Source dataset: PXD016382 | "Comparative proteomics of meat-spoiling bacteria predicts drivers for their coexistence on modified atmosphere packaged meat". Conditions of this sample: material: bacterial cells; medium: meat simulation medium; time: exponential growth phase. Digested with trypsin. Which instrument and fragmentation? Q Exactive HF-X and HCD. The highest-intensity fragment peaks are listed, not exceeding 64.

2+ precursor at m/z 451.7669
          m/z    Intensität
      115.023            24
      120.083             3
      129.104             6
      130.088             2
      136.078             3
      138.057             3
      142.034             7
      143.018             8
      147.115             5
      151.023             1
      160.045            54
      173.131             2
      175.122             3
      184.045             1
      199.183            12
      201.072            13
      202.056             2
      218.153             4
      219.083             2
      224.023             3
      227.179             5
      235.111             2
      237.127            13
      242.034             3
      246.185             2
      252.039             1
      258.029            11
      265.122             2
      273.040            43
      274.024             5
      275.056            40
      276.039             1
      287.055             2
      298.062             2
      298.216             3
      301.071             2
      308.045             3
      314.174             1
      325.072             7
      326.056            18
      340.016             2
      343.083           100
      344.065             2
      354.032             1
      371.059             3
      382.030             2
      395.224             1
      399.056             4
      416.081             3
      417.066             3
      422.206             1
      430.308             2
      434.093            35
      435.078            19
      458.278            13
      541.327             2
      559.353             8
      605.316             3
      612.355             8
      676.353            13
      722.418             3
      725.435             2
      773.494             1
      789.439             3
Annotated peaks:
m/z 175.122: y1 +R
m/z 458.278: y4 +PSV
m/z 605.316: y5 +M[Oxidation]
m/z 676.353: y6 +A
m/z 789.439: y7 +L
m/z 395.224: y7²⁺
m/z 227.179: b2 +IL
m/z 298.216: b3 +A
m/z 612.355: y6-CH4SO
m/z 725.435: y7-CH4SO
m/z 199.183: a2
Peptide call: ILAM[Oxidation]PSVR
Estimated probability: 0.90
Not ruled out: none found
Mods: oxidation on M4 | Calculated monoisotopic mass: 901.5055 Da | Precursor mass error: +15.2 ppm | Order not shown by the fragments: P5-V7